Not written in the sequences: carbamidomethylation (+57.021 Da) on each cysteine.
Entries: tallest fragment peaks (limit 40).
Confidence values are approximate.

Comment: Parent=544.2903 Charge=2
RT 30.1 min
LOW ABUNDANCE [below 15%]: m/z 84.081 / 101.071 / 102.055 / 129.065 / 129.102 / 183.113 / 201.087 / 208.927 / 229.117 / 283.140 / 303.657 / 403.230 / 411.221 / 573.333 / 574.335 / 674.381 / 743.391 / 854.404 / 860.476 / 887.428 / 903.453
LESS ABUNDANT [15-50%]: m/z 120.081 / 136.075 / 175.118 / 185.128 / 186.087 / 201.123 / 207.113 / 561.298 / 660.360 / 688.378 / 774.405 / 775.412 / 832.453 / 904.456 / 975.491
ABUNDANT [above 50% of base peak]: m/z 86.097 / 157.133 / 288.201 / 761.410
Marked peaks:
m/z 86.097: immonium L/I
m/z 102.055: immonium E
m/z 157.133: a2
m/z 175.118: y1
m/z 185.128: b2
m/z 201.087: internal-AE
m/z 201.123: internal-ID-CO
m/z 229.117: internal-ID
m/z 288.201: y2
m/z 403.230: y3
m/z 573.333: y5
m/z 774.405: y7
m/z 903.453: y8
Match: LAESNGIDIR
Reliability: 0.98
Close rivals: none close
Bonds covered: 6 of 9
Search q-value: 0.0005
Order not shown by the fragments: L1-A2, S4-N5, G6-I7

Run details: Taxonomy: Burkholderia sp. H5.7(2011). The sample: strain: SRS-46; genome: SAMN08567954; material: cells; treatment: uranyl nitrate; dose: 1000 µM uranium; time: 1 day; medium: 4 M medium with 0.04% yeast extract. The protein sample was treated with trypsin for digestion. For these measurements the instrument was Q Exactive.